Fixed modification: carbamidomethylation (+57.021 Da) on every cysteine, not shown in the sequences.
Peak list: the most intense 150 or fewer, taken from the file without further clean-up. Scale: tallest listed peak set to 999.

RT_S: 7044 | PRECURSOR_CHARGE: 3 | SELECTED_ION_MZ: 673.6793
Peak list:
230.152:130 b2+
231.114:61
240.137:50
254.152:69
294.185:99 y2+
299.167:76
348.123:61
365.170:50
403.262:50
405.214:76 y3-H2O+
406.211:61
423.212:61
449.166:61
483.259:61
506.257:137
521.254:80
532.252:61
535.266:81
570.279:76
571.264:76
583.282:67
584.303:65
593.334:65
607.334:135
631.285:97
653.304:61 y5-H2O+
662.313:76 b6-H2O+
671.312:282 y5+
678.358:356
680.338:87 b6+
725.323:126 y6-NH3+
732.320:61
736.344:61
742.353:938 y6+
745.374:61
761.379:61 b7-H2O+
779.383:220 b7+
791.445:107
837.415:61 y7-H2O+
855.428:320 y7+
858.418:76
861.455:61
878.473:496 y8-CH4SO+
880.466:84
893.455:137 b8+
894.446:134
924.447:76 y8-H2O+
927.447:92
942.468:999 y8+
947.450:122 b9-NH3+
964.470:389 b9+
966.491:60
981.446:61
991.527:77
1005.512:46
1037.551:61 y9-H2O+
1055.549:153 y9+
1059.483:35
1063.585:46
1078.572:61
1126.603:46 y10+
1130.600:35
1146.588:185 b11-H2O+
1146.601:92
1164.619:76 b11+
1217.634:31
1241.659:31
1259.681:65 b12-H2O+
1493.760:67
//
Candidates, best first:
1. TKFDTSVNALSIATM(ox)EFK [0.99]
Mods: oxidation on M15
Formula: C89H143N21O30S
Calculated monoisotopic mass: 2018.0030 Da
Error: +6.4 ppm
Share of listed intensity explained: 62%
Backbone bonds with an ion: 10 of 17
From protein: Carnitine O-palmitoyltransferase 2, mitochondrial (cpt2, Q7ZXE1)
Precursor neutral mass: 2018.016 Da

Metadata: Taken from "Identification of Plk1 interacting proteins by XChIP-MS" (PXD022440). Sample source (organism): Xenopus laevis. The sample: material: chromatin immunoprecipitate from sperm nuclei replicated in egg extract; extract: formaldehyde cross-linked chromatin immunoprecipitation, in-gel tryptic digest. The digesting enzyme was trypsin. Data acquired on TripleTOF 4600.